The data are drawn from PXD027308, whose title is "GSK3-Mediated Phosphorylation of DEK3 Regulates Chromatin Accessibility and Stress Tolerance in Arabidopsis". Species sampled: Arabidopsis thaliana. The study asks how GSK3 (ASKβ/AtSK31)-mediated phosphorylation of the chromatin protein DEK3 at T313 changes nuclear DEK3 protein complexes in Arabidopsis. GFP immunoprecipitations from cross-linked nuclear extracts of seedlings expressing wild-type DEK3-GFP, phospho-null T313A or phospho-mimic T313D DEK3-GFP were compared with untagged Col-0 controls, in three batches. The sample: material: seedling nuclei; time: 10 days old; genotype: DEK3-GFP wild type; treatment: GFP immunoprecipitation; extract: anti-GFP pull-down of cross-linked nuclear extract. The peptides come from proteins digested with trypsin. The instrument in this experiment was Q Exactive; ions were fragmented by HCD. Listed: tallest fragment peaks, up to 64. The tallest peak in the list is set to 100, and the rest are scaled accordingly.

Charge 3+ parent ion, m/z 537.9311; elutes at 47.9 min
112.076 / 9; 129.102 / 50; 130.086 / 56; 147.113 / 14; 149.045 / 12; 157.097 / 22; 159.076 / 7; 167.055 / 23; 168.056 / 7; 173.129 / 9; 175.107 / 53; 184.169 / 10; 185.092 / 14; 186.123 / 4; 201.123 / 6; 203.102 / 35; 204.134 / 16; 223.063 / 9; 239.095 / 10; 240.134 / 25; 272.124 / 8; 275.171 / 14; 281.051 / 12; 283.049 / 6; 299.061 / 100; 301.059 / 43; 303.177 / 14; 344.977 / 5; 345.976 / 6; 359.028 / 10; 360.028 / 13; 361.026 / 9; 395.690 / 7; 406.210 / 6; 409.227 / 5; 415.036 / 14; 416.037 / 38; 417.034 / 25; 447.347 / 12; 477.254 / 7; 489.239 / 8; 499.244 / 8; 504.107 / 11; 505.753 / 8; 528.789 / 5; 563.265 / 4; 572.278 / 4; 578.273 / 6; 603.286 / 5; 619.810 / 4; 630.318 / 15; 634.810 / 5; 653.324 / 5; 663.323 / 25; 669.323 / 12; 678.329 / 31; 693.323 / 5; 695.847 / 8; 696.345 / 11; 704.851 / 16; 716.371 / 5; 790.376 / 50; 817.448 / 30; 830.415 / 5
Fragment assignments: 147.113 -> y(1) +K, 204.134 -> y(2) +G, 275.171 -> y(3) +A, 406.210 -> y(4) +M, 477.254 -> y(5) +A, 693.323 -> y(7) +SE, 790.376 -> y(8) +P, 395.690 -> y(8)++, 203.102 -> b(2) +TT, 129.102 -> y(1)-H2O, 130.086 -> y(1)-NH3, 186.123 -> y(2)-H2O, 696.345 -> y(12)-H2O++, 185.092 -> b(2)-H2O, 272.124 -> b(3)-H2O, 175.107 -> a(2)
Putative peptide: TTSLEK(hex)PSEAMAGK - very likely, 85%
Modified residues: a hexose on K6
Formula: C66H114N16O28S
Theoretical neutral mass: 1610.7709 Da
Intensity explained: 34%
Bonds covered: 8 of 13
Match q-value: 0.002
Measured neutral mass: 1610.771 Da